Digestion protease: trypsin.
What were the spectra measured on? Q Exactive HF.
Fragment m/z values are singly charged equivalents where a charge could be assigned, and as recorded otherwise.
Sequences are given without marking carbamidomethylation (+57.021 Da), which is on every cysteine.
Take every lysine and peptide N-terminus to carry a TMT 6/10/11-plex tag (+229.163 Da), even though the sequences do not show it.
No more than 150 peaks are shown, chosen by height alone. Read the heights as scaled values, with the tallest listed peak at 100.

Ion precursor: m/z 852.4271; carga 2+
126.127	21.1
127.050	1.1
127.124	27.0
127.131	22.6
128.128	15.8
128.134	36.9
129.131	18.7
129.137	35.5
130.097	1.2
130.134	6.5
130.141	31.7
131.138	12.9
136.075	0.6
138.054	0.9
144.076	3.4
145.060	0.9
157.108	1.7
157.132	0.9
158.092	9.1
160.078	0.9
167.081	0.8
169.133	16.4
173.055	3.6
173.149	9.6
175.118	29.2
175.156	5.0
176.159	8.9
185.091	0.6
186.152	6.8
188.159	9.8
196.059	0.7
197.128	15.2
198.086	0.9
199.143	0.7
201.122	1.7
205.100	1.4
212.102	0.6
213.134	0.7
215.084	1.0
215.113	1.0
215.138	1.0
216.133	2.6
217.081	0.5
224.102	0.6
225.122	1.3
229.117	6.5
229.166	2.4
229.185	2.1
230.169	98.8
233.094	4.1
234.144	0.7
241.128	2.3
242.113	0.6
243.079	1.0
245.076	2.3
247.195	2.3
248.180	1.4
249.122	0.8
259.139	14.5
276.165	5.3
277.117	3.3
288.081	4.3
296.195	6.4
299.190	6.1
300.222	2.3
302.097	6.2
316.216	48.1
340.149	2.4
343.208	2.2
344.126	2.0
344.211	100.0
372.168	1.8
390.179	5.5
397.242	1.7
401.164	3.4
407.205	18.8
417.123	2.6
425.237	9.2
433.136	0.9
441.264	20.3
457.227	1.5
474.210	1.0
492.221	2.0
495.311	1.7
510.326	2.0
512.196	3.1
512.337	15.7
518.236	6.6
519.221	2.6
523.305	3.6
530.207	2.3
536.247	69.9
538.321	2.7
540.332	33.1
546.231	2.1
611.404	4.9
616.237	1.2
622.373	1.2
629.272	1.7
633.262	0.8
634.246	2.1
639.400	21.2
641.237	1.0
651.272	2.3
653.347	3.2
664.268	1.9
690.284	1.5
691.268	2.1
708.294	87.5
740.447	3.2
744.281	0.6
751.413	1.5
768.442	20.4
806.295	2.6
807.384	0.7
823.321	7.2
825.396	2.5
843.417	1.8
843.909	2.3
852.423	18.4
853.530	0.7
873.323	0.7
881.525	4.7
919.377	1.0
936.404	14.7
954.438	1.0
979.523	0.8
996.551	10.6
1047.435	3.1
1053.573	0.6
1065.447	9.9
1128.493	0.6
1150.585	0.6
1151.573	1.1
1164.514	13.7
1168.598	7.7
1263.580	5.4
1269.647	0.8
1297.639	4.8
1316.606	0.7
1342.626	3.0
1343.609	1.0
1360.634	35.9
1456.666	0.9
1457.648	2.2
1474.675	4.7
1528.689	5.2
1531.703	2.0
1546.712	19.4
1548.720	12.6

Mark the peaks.
175.118 [y1], 276.165 [y2], 407.205 [y3], 536.247 [y4], 651.272 [y5], 708.294 [y6], 823.321 [y7], 936.404 [y8], 1065.447 [y9], 1164.514 [y10], 1263.580 [y11], 1360.634 [y12], 344.211 [b1], 441.264 [b2], 540.332 [b3], 639.400 [b4], 768.442 [b5], 881.525 [b6], 996.551 [b7], 1053.573 [b8], 1168.598 [b9], 1297.639 [b10], 157.108 [y1-H2O], 158.092 [y1-NH3], 259.139 [y2-NH3], 390.179 [y3-NH3], 518.236 [y4-H2O], 519.221 [y4-NH3], 633.262 [y5-H2O], 634.246 [y5-NH3], 690.284 [y6-H2O], 691.268 [y6-NH3], 806.295 [y7-NH3], 919.377 [y8-NH3], 1047.435 [y9-H2O], 1342.626 [y12-H2O], 1343.609 [y12-NH3], 523.305 [b3-NH3], 622.373 [b4-NH3], 751.413 [b5-NH3], 979.523 [b7-NH3], 1150.585 [b9-H2O], 1151.573 [b9-NH3], 316.216 [a1], 512.337 [a3], 611.404 [a4], 740.447 [a5], 853.530 [a6], 1269.647 [a10], 843.417 [parent-H2O++], 843.909 [parent-NH3++], 852.423 [parent++], 145.060 [DG-CO internal], 169.133 [PV-CO internal], 173.055 [DG internal], 197.128 [PV internal], 199.143 [VV internal], 201.122 [VE-CO internal], 205.100 [MT-CO internal], 215.084 [MT-H2O internal], 217.081 [DE-CO internal], 229.117 [VE internal], 233.094 [MT internal], 245.076 [DE internal], 288.081 [DGD internal], 296.195 [PVV internal], 302.097 [GDE internal], 401.164 [LDGD internal], 417.123 [DGDE internal], 425.237 [PVVE internal], 433.136 [GDEM internal], 457.227 [VELD internal], 538.321 [PVVEL internal], 653.347 [PVVELD internal], 230.169 [cleaved tag], 126.127 [tag reporter], 127.124 [tag reporter], 127.131 [tag reporter], 128.128 [tag reporter], 128.134 [tag reporter], 129.131 [tag reporter], 129.137 [tag reporter], 130.134 [tag reporter], 130.141 [tag reporter], 131.138 [tag reporter]

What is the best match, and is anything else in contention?
NPVVELDGDEMTR (near certain)

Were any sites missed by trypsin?
No missed cleavages.

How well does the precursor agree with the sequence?
The m/z should be 852.4272 in theory, so the error is -0.1 ppm.

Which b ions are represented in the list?
b1, b2, b3, b4, b5, b6, b7, b8, b9 and b10.

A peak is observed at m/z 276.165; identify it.
Identity of m/z 276.165: y2 - the last 2 residues (TR), charge 1+.